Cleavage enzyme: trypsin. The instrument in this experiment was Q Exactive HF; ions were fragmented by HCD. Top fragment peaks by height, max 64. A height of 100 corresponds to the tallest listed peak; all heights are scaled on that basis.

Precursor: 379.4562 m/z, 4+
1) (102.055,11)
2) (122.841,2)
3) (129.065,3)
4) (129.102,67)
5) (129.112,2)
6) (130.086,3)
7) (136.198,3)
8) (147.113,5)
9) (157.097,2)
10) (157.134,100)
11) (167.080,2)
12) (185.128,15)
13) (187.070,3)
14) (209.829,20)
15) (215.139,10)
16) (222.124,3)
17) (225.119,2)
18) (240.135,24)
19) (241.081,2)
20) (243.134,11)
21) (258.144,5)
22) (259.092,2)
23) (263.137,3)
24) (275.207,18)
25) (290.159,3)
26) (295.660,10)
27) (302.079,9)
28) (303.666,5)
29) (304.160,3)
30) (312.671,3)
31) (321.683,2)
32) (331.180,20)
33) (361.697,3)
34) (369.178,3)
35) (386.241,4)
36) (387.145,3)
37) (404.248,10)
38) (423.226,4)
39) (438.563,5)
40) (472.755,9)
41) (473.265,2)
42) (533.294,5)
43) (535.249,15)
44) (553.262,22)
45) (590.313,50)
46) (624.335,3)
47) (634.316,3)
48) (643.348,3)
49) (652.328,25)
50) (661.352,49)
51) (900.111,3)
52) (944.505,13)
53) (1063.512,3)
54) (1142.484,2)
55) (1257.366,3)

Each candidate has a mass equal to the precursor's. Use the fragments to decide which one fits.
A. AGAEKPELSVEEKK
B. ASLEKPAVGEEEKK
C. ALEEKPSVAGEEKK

(C)

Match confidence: almost certain
Assignments:
157.13 → a2
129.10 → y1-H2O
590.31 → y5
661.35 → y6
331.18 → y6++
275.21 → y2
185.13 → b2
944.51 → y9
243.13 → int. LE
102.06 → Imm-E
404.25 → y3
295.66 → y5++
215.14 → int. LE-CO
472.76 → y9++
258.14 → y4-H2O++
147.11 → y1
533.29 → y4
386.24 → y3-H2O
130.09 → y1-NH3
187.07 → int. GE
643.35 → y6-H2O
361.70 → y13++++
129.07 → int. AG
259.09 → int. EE
241.08 → int. EE-H2O